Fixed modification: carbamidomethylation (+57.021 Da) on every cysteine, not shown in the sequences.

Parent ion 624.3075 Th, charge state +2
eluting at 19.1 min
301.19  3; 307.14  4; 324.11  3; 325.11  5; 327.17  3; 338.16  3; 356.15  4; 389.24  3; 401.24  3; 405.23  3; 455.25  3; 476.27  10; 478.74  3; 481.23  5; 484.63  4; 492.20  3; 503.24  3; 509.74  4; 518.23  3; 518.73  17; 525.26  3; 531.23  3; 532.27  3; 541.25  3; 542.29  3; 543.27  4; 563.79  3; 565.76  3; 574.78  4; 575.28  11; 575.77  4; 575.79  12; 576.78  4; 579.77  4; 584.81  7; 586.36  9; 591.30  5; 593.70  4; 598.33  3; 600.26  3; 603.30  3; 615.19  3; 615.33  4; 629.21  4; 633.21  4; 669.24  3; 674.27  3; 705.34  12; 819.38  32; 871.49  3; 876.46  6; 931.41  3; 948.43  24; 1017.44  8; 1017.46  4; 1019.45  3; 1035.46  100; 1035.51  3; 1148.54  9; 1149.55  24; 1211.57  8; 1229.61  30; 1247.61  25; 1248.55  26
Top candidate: VLSENNDSLEK
How sure: 99%
Chemical formula: C51H86N14O22
Calculated monoisotopic mass: 1246.6041 Da
Intensity explained: 46%
Bond coverage: 8 of 10
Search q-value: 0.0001
Order not shown by the fragments: L9-K11
Peak labels:
301.19  3 unassigned; 307.14  4 unassigned; 324.11  3 unassigned; 325.11  5 unassigned; 327.17  3 unassigned; 338.16  3 unassigned; 356.15  4 unassigned; 389.24  3 y(3); 401.24  3 unassigned; 405.23  3 unassigned; 455.25  3 unassigned; 476.27  10 y(4); 478.74  3 unassigned; 481.23  5 unassigned; 484.63  4 unassigned; 492.20  3 unassigned; 503.24  3 unassigned; 509.74  4 unassigned; 518.23  3 y(9)++; 518.73  17 unassigned; 525.26  3 b(5)-H2O; 531.23  3 unassigned; 532.27  3 unassigned; 541.25  3 unassigned; 542.29  3 unassigned; 543.27  4 b(5); 563.79  3 unassigned; 565.76  3 y(10)-H2O++; 574.78  4 y(10)++; 575.28  11 unassigned; 575.77  4 unassigned; 575.79  12 unassigned; 576.78  4 unassigned; 579.77  4 unassigned; 584.81  7 unassigned; 586.36  9 unassigned; 591.30  5 y(5); 593.70  4 unassigned; 598.33  3 unassigned; 600.26  3 unassigned; 603.30  3 unassigned; 615.19  3 unassigned; 615.33  4 unassigned; 629.21  4 unassigned; 633.21  4 unassigned; 669.24  3 unassigned; 674.27  3 unassigned; 705.34  12 y(6); 819.38  32 y(7); 871.49  3 unassigned; 876.46  6 unassigned; 931.41  3 y(8)-NH3; 948.43  24 y(8); 1017.44  8 unassigned; 1017.46  4 y(9)-H2O; 1019.45  3 unassigned; 1035.46  100 y(9); 1035.51  3 unassigned; 1148.54  9 y(10); 1149.55  24 unassigned; 1211.57  8 unassigned; 1229.61  30 unassigned; 1247.61  25 parent; 1248.55  26 unassigned

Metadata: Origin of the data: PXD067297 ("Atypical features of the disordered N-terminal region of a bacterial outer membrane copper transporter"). Taxon: Caulobacter vibrioides NA1000. Conditions of this sample: strain: NA1000; medium: PYE. Protease for the digest: trypsin. The mass spectrometer was timsTOF Pro.